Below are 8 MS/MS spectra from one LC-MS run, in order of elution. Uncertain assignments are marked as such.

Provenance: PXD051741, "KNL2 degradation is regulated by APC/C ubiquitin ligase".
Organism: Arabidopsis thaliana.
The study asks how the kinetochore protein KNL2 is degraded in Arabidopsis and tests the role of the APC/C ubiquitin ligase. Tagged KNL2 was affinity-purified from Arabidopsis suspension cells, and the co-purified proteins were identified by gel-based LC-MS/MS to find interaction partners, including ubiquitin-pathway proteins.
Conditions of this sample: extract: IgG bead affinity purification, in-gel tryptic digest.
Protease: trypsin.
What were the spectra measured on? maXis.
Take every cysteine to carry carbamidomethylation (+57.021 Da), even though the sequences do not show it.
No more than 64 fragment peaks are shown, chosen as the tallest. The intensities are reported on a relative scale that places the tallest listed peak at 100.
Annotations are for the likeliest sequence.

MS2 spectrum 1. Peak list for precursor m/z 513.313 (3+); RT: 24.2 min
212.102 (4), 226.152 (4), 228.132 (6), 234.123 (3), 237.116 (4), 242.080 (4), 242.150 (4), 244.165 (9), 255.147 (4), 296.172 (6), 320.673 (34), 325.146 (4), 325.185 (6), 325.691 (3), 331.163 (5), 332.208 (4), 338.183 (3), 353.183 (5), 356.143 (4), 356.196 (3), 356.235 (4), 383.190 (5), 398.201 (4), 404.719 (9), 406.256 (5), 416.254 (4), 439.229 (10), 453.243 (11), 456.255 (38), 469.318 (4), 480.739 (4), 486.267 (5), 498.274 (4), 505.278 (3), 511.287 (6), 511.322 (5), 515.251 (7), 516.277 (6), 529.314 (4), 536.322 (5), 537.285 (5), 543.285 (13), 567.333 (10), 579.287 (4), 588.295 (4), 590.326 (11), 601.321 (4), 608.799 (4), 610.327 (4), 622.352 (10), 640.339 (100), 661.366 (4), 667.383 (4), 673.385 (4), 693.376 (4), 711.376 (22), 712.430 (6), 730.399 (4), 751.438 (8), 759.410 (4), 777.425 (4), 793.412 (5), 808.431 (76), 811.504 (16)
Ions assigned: none made
Matches: unknown

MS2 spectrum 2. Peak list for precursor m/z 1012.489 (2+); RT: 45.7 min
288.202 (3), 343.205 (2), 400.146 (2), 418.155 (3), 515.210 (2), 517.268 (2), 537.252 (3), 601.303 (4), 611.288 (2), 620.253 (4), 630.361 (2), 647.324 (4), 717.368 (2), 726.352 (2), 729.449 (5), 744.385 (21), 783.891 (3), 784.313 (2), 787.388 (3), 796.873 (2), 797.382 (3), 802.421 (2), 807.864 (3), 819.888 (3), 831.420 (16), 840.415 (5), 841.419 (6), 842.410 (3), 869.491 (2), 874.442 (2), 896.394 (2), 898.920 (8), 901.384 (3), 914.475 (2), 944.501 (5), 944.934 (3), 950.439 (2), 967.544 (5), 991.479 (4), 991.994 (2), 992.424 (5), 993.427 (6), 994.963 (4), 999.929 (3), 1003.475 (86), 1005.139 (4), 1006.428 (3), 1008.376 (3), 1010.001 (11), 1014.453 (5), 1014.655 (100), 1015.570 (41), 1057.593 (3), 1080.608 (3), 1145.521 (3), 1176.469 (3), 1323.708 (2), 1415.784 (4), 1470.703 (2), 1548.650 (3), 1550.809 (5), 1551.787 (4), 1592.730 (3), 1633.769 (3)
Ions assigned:
- y3, 343.21
- b5, 515.21
- y5, 517.27
- y6, 630.36
- y16²⁺, 841.42
- y17²⁺, 898.92
- y9, 967.54
- precursor-H2O²⁺, 1003.48
- y10, 1080.61
- b11-H2O, 1176.47
- y12, 1323.71
Matches:
1) QVN(deam)GDDAQDLHSLLSSPAR | uncertain

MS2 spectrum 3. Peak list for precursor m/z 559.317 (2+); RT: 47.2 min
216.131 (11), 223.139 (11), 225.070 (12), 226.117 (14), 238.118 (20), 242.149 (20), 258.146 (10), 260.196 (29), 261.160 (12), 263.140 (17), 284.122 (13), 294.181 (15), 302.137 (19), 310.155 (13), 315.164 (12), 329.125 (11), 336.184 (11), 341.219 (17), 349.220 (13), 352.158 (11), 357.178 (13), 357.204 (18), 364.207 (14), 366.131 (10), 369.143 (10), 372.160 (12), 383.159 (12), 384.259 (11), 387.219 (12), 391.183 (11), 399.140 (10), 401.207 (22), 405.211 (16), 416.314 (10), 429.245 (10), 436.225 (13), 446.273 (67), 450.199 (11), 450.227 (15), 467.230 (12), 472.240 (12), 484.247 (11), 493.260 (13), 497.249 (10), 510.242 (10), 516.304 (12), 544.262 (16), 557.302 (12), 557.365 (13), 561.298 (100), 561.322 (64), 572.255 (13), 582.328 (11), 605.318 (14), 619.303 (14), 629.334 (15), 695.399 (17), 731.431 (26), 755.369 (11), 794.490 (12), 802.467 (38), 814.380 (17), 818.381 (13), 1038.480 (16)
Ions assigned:
- y2, 260.20
- b6, 557.30
- y5, 561.32
- y7, 731.43
- y8, 802.47
Matches:
1) MAIAAVVSDLK | favoured

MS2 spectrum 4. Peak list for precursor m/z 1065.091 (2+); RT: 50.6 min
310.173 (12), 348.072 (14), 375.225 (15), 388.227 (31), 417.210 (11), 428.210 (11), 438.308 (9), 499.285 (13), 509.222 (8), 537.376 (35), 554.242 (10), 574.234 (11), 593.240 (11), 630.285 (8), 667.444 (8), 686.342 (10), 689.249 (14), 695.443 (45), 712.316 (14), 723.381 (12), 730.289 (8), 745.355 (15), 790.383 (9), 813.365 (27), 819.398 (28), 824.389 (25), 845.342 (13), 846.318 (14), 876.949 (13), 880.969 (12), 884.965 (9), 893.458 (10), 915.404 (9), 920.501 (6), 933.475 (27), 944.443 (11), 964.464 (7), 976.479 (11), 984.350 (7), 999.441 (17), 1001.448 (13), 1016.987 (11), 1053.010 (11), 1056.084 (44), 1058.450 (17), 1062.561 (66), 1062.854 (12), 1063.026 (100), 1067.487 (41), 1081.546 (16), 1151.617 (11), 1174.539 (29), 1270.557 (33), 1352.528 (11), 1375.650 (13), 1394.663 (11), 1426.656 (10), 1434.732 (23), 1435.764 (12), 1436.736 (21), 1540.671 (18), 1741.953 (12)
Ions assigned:
- y4, 388.23
- b4, 438.31
- b5, 537.38
- a7, 667.44
- b7, 695.44
- y8-NH3, 819.40
- y9, 933.48
- precursor-H2O²⁺, 1056.08
- y14, 1434.73
- b17, 1741.95
Matches:
1) KPIVVSAPASVFPYVAN(deam)GGVR | uncertain

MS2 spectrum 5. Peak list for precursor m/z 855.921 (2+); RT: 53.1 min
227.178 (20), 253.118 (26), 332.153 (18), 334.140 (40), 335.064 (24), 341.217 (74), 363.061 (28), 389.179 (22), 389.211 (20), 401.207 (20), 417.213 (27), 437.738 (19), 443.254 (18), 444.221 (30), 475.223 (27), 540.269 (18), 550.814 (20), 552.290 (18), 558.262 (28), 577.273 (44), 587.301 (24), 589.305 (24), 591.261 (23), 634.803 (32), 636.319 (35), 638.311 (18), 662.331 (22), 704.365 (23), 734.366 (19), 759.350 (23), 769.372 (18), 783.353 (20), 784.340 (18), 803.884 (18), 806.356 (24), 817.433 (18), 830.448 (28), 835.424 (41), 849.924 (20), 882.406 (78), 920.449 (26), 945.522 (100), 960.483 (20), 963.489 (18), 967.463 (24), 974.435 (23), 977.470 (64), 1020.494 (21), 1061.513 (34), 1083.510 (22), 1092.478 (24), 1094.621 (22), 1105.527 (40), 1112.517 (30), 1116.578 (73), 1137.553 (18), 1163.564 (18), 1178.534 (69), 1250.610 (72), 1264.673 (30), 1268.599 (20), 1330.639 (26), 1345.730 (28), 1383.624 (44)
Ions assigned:
- b4, 443.25
- y4, 577.27
- y10²⁺, 634.80
- b6, 734.37
- y7, 920.45
- y8, 977.47
- y9, 1105.53
- b10-H2O, 1116.58
- y10, 1268.60
- y11, 1383.62
Matches:
1) LTIDYQGTEICLER | probable
PTMs: only the fixed ones

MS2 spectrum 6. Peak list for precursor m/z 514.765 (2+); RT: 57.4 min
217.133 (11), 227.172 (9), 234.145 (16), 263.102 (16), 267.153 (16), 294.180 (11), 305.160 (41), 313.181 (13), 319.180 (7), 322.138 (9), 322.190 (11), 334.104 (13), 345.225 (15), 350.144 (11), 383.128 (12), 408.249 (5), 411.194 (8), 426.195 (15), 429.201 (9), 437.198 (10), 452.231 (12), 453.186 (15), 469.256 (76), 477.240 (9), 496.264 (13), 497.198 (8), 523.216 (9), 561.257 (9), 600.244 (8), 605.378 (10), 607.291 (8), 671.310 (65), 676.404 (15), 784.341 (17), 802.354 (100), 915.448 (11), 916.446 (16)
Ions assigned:
- b2, 227.17
- int. DF, 263.10
- y2-NH3, 305.16
- y2, 322.19
- int. MSD, 334.10
- y3-NH3, 452.23
- y3, 469.26
- y5, 671.31
- y6-H2O, 784.34
- y6, 802.35
- y7, 915.45
Matches:
1) ILMSDFFR | secure
PTMs: none

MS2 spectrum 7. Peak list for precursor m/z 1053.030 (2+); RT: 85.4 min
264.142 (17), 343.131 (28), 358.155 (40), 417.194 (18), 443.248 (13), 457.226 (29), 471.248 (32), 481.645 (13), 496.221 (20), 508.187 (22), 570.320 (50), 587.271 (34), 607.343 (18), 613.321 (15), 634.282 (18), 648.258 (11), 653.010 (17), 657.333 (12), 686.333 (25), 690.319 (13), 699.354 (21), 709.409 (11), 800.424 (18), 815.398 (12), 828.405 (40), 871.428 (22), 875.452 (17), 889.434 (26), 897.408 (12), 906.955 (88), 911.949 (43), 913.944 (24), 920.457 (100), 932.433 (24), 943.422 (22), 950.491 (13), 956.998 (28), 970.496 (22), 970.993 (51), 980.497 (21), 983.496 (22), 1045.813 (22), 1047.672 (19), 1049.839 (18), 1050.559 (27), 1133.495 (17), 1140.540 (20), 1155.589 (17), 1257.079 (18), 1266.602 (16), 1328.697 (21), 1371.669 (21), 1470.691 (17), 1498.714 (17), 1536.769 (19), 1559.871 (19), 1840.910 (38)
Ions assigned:
- b3, 358.16
- b4, 471.25
- b5, 570.32
- y5, 607.34
- b6, 699.35
- b7, 828.41
- b15²⁺, 871.43
- b16-H2O²⁺, 911.95
- b8, 943.42
- y8, 950.49
- b17²⁺, 970.50
- b17²⁺ isotope, 970.99
- b10, 1155.59
- b13, 1498.71
- b16, 1840.91
Matches:
1) IDELVEEDLVDDLDKVVF | secure
PTMs: none

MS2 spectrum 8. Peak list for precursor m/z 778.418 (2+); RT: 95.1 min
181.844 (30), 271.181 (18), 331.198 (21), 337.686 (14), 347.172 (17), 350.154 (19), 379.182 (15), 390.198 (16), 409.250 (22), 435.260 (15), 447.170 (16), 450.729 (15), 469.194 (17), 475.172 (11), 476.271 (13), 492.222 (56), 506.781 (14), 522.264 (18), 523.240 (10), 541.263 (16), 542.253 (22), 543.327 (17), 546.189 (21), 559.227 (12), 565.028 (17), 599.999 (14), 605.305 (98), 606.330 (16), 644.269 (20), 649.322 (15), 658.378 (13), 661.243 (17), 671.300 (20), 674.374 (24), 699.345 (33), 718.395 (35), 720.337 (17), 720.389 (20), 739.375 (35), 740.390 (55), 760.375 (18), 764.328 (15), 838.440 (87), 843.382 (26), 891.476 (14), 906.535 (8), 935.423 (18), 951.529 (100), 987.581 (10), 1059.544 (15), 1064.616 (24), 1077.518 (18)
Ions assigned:
- y3, 331.20
- y9²⁺, 476.27
- b4, 492.22
- b5, 605.31
- b6, 718.40
- y7, 739.38
- y8, 838.44
- y9, 951.53
- y10, 1064.62
Matches:
1) (+26)-FGFNLLVGGFFSPK | uncertain